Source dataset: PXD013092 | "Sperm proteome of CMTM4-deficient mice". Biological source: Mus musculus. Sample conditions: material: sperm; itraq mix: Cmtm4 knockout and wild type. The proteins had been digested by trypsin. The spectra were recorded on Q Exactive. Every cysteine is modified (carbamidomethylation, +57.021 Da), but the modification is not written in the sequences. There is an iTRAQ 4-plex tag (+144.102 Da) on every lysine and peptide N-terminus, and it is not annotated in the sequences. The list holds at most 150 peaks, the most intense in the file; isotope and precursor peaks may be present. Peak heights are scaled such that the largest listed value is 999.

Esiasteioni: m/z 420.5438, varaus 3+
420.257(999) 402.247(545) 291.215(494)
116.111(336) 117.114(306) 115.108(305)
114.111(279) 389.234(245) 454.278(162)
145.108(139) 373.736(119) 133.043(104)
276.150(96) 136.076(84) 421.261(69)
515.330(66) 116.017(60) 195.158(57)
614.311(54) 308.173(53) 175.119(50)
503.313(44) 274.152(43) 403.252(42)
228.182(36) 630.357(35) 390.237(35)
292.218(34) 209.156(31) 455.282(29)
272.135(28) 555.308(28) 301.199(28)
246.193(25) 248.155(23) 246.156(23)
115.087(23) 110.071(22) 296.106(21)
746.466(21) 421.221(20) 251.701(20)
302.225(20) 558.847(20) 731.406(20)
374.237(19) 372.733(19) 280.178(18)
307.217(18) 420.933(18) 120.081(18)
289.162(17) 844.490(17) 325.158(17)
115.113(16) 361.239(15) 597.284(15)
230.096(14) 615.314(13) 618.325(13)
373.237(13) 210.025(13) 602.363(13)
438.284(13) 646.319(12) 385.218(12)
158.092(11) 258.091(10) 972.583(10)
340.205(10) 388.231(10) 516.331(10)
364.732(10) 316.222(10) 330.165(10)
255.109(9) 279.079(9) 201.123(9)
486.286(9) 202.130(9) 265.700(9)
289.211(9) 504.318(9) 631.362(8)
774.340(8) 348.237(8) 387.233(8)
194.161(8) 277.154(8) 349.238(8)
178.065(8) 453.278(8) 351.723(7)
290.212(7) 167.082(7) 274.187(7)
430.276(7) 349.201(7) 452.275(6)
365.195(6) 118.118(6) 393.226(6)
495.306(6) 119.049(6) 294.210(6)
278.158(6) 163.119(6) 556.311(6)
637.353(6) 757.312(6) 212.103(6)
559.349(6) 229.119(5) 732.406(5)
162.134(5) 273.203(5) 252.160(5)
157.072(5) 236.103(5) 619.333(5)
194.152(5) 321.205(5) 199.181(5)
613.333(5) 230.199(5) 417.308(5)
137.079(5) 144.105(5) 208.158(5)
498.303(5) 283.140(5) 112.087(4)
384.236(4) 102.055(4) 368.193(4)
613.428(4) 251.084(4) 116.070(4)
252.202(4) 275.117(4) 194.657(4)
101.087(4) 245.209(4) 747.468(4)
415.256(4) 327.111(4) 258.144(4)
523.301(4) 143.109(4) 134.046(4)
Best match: MLPCCYK (prob. 0.98)
PTMs: only the fixed ones; Error: -1.6 ppm; Intensity explained: 47%; Backbone bonds with an ion: 6 of 6; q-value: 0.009; Neutral mass: 1258.610 Da; Stretches of unproven order: none
Peak assignments: 291.22 = y1, 454.28 = y2, 614.31 = y3, 774.34 = y4, 276.15 = b1, 389.23 = b2, 486.29 = b3, 646.32 = b4, 273.20 = y1-H2O, 274.19 = y1-NH3, 597.28 = y3-NH3, 757.31 = y4-NH3, 248.16 = a1, 361.24 = a2, 618.33 = a4, 133.04 = imm C(cam), 136.08 = imm Y, 145.11 = cleaved tag, 114.11 = reporter, 115.11 = reporter, 115.11 = reporter, 116.11 = reporter, 117.11 = reporter, 118.12 = reporter+i, 134.05 = imm C(cam)+i, 137.08 = imm Y+i, 277.15 = b1+i, 292.22 = y1+i, 390.24 = b2+i, 455.28 = y2+i, 615.31 = y3+i, 619.33 = a4+i